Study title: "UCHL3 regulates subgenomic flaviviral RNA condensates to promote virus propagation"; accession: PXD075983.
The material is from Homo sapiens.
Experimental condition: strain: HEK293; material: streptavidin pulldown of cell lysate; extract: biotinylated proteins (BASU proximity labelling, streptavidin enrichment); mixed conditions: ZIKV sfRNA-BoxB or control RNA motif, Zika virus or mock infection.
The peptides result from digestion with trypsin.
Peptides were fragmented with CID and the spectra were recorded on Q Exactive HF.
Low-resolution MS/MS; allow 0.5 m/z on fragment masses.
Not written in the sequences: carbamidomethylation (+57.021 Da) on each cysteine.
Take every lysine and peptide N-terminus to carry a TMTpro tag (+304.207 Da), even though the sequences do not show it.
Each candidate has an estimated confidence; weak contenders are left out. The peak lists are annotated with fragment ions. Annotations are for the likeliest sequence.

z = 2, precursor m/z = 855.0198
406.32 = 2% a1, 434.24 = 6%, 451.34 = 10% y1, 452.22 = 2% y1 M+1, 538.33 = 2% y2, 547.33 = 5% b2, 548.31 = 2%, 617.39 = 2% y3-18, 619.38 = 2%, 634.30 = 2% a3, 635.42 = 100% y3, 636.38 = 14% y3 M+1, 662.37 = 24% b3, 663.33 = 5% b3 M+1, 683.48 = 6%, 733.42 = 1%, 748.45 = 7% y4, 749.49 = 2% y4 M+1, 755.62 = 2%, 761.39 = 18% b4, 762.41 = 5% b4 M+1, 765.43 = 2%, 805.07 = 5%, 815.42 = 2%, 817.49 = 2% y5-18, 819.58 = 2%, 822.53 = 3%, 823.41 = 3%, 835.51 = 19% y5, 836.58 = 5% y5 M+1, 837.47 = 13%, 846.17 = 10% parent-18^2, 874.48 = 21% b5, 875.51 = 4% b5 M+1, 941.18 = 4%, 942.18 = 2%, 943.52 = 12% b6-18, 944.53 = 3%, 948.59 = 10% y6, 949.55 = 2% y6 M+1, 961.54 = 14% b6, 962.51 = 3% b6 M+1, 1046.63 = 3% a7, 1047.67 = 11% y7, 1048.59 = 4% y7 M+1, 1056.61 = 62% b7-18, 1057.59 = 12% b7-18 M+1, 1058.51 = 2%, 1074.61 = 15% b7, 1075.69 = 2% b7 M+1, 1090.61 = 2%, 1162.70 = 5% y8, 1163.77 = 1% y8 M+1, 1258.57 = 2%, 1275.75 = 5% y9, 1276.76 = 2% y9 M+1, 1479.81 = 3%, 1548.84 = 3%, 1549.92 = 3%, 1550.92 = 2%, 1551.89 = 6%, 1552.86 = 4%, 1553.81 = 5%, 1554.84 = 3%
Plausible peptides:
1) EIDVISIPSK | 0.99
PTMs: only the fixed ones | Precursor error: -1.0 ppm | Share of listed intensity explained: 82% | Backbone bonds with an ion: 9 of 9 | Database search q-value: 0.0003 | Source protein: Kinesin-like protein KIF2C (KIF2C, Q99661) | Protein's organism: Homo sapiens